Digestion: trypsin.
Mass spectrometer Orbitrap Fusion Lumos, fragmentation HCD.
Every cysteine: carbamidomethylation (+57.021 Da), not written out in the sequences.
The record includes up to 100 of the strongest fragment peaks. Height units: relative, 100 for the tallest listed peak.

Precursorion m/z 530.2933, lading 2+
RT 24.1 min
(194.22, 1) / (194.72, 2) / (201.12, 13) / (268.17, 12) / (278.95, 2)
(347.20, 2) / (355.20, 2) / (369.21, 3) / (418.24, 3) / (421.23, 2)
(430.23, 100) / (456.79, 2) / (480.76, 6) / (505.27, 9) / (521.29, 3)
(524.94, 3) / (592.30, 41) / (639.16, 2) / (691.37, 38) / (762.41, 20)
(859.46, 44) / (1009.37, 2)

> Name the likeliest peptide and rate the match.
VTPAVSSATAR [firm]

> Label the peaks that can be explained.
347.20 y3 +TAR | 418.24 y4 +A | 505.27 y5 +S | 592.30 y6 +S | 691.37 y7 +V | 762.41 y8 +A | 859.46 y9 +P | 430.23 y9++ | 480.76 y10++ +T | 201.12 b2 +VT | 369.21 b4 +PA | 421.23 y9-H2O++ | 521.29 p-H2O++ | 268.17 internal PAV | 355.20 internal PAVS

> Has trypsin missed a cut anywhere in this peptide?
There are none.

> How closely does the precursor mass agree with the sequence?
Expected m/z 530.2933; deviation 0.0 ppm.

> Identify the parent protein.
Putative rho-GTPase-activating protein (CTHT_0029220, G0S834, Chaetomium thermophilum), residues 858 to 868.